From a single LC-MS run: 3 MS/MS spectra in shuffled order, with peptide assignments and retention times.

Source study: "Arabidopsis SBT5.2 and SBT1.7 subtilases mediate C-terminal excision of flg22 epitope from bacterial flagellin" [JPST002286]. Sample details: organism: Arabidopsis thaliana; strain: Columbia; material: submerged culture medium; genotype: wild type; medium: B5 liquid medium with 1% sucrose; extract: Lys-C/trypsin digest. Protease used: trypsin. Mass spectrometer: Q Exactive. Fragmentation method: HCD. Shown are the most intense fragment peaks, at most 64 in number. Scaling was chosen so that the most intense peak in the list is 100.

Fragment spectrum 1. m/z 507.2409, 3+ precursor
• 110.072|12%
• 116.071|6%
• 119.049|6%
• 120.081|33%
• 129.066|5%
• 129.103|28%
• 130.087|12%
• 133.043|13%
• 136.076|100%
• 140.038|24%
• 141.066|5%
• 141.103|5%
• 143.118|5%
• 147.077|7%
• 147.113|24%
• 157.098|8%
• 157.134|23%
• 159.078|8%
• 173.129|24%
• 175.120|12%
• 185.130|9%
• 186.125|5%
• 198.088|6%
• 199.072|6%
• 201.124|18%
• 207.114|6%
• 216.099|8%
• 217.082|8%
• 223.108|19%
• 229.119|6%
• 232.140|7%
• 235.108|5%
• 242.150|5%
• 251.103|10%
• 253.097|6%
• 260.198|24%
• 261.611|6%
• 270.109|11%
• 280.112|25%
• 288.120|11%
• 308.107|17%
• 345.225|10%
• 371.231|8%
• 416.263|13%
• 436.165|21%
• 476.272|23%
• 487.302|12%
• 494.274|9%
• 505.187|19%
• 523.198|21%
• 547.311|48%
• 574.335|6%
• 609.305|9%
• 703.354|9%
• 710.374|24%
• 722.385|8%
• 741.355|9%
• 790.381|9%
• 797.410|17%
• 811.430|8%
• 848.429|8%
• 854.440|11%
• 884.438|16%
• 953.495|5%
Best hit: C[Carbamidomethyl]FQSLSSYASEIK (prob. 99%)
Peaks accounted for: {"147.11": "y1", "260.20": "y2", "476.27": "y4", "547.31": "y5", "710.37": "y6", "797.41": "y7", "884.44": "y8", "308.11": "b2", "436.17": "b3", "523.20": "b4", "129.10": "y1-H2O", "130.09": "y1-NH3", "371.23": "y3-H2O", "505.19": "b4-H2O", "133.04": "a1", "280.11": "a2", "141.07": "int(AS-H2O)", "159.08": "int(AS)", "173.13": "int(SL-CO)", "198.09": "int(QS-H2O)", "199.07": "int(SE-H2O)", "201.12": "int(SL)", "207.11": "int(YA-CO)", "216.10": "int(QS)", "217.08": "int(SE)", "223.11": "int(SY-CO)", "235.11": "int(YA)", "251.10": "int(SY)", "270.11": "int(ASE-H2O)", "288.12": "int(ASE)", "120.08": "imm F", "136.08": "imm Y"}
Elution time: 49.9 minutes

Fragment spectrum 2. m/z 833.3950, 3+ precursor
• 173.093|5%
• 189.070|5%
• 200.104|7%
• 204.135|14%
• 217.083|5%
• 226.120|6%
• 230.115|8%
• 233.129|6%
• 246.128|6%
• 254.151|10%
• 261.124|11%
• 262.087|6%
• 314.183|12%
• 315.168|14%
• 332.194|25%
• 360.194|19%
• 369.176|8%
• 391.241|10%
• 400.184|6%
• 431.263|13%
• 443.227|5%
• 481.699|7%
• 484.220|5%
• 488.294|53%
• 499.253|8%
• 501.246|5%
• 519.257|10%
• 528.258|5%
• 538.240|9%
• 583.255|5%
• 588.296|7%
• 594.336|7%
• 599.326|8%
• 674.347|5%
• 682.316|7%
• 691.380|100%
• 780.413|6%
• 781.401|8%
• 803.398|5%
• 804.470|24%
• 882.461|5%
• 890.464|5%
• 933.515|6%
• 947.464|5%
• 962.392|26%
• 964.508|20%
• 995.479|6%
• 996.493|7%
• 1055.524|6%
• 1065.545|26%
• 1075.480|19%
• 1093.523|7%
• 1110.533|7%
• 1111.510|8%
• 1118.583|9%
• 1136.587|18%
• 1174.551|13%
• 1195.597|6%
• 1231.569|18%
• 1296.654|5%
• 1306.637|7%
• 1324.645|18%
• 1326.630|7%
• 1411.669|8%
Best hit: DKEEC[Carbamidomethyl]TAQLVGMATC[Carbamidomethyl]LPYVQGK (prob. 99%)
Peaks accounted for: {"204.14": "y2", "332.19": "y3", "431.26": "y4", "691.38": "y6", "804.47": "y7", "1065.55": "y9", "1136.59": "y10", "1324.65": "y12", "962.39": "b8", "481.70": "b8^2", "1075.48": "b9", "538.24": "b9^2", "1174.55": "b10", "1231.57": "b11", "314.18": "y3-H2O", "315.17": "y3-NH3", "674.35": "y6-NH3", "947.46": "y8-NH3", "1118.58": "y10-H2O", "1306.64": "y12-H2O", "226.12": "b2-H2O", "173.09": "int(TA)", "189.07": "int(GM)", "200.10": "int(AQ)", "233.13": "int(PY-CO)", "261.12": "int(PY)", "262.09": "int(C[Carbamidomethyl]T)", "360.19": "int(PYV)"}
Elution time: 61.6 minutes

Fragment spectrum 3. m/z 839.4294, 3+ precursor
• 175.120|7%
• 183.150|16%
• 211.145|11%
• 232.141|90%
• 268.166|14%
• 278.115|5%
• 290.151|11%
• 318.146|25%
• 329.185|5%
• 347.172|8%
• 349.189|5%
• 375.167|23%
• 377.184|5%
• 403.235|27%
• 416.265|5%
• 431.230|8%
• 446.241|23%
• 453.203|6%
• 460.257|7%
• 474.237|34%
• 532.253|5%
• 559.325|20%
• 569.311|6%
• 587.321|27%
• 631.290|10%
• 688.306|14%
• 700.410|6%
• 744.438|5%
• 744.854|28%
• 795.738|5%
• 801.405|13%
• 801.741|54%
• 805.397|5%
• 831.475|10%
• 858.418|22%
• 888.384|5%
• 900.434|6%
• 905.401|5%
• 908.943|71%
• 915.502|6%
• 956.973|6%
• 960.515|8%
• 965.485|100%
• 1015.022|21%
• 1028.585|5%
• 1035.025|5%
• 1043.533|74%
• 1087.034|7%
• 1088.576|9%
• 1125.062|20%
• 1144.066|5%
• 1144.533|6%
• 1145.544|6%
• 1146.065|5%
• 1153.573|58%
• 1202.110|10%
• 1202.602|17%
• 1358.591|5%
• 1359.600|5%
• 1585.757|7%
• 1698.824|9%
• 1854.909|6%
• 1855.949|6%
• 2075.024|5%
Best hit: LPGYGVITNIINGGLEC[Carbamidomethyl]GRGQDGR (prob. 99%)
Peaks accounted for: {"175.12": "y1", "232.14": "y2", "347.17": "y3", "532.25": "y5", "905.40": "y8", "453.20": "y8^2", "631.29": "y12^2", "688.31": "y13^2", "744.85": "y14^2", "801.41": "y15^2", "858.42": "y16^2", "908.94": "y17^2", "965.49": "y18^2", "1015.02": "y19^2", "1043.53": "y20^2", "1125.06": "y21^2", "1153.57": "y22^2", "1202.11": "y23^2", "801.74": "y23^3", "211.15": "b2", "268.17": "b3", "431.23": "b4", "587.32": "b6", "700.41": "b7", "915.50": "b9", "1028.59": "b10", "888.38": "y8-NH3", "1358.59": "y13-NH3", "1698.82": "y16-NH3", "900.43": "y17-NH3^2", "956.97": "y18-NH3^2", "1035.03": "y20-NH3^2", "569.31": "b6-H2O", "183.15": "a2", "403.24": "a4", "559.33": "a6", "278.12": "int(GYG)", "318.15": "int(PGY)", "329.19": "int(ITN)", "375.17": "int(PGYG)", "377.18": "int(GYGV)", "474.24": "int(PGYGV)", "1202.60": "y23^2 M+1", "1359.60": "y13-NH3 M+1"}
Elution time: 69.9 minutes